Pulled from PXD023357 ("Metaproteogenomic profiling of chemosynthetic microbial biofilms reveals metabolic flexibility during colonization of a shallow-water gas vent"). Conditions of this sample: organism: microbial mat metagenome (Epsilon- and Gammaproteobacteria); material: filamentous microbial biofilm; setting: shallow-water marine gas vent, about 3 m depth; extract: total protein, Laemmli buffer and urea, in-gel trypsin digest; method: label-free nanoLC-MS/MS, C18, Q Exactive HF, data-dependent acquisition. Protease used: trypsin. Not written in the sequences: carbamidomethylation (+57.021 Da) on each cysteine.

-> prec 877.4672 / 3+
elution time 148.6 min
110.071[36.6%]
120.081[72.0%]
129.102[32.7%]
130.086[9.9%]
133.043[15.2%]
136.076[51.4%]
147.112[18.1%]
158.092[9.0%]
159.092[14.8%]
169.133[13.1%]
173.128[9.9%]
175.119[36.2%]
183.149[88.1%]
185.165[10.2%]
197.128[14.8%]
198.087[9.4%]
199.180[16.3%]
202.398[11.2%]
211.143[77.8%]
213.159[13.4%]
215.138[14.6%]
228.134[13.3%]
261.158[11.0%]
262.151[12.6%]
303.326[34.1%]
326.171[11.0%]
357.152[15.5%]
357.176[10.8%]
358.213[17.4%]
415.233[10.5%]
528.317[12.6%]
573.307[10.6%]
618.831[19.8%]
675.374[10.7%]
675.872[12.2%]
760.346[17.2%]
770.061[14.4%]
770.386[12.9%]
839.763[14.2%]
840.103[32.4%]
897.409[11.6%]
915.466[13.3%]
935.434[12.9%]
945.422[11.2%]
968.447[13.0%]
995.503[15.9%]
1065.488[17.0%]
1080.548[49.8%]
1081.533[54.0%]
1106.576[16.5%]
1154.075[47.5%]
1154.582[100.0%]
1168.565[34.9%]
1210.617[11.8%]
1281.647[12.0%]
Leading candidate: unknown